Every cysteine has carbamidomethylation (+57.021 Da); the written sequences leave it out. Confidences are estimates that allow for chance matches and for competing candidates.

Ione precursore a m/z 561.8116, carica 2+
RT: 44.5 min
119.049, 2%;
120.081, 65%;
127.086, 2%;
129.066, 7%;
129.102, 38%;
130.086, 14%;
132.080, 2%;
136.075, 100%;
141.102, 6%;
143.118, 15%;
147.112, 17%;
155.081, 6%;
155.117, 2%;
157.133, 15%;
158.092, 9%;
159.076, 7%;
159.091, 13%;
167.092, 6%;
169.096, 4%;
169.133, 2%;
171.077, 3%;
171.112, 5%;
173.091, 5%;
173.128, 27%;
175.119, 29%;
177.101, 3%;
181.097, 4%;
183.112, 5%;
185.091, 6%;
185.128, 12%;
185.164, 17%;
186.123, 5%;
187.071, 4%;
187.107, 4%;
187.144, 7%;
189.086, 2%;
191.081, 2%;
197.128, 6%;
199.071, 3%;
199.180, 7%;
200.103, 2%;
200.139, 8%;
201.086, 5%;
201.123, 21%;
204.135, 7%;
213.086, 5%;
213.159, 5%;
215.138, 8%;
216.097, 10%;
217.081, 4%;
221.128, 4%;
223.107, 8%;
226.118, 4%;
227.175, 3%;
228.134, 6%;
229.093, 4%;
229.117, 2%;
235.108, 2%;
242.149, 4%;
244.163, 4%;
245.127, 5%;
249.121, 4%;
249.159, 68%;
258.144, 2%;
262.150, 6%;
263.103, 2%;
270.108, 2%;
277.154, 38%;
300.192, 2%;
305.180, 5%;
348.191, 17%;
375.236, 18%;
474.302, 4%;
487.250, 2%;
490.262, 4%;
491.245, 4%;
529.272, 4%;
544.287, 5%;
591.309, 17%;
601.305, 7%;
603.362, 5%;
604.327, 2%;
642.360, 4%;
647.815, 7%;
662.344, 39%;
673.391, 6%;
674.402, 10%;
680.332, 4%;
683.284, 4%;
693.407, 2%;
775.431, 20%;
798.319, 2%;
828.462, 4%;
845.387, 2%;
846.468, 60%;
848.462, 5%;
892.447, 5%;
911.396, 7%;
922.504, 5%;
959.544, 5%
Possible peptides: {"YLALATDISR": 0.99}
Formula: C50H83N13O16 | Monoisotopic mass: 1121.6081 Da | Error: +0.5 ppm | Bond coverage: 9 of 9 | Protein's organism: Phaeodactylum tricornutum | Residues whose order the peaks leave open: none
Peak identities: 136.075: imm Y, 249.159: a(2), 846.468: y(8), 662.344: y(6), 277.154: b(2), 175.119: y(1), 173.128: int IS-CO, 201.123: int IS, 775.431: y(7), 375.236: y(3), 591.309: y(5), 348.191: b(3), 157.133: int LA-CO, 185.128: int LA, 158.092: y(1)-NH3, 155.081: int AT-H2O, 262.150: y(2), 173.091: int AT, 183.112: int IS-H2O, 959.544: y(9), 245.127: y(2)-NH3, 490.262: y(4), 217.081: int TD, 828.462: y(8)-H2O, 199.071: int TD-H2O, 189.086: int TD-CO, 229.117: int DI

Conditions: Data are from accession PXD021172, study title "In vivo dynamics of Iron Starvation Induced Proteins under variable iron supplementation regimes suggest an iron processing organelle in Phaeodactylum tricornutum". The sample was sourced from Phaeodactylum tricornutum. Experimental condition: material: cells. Proteolytic enzyme: trypsin. MS used: Q Exactive Plus.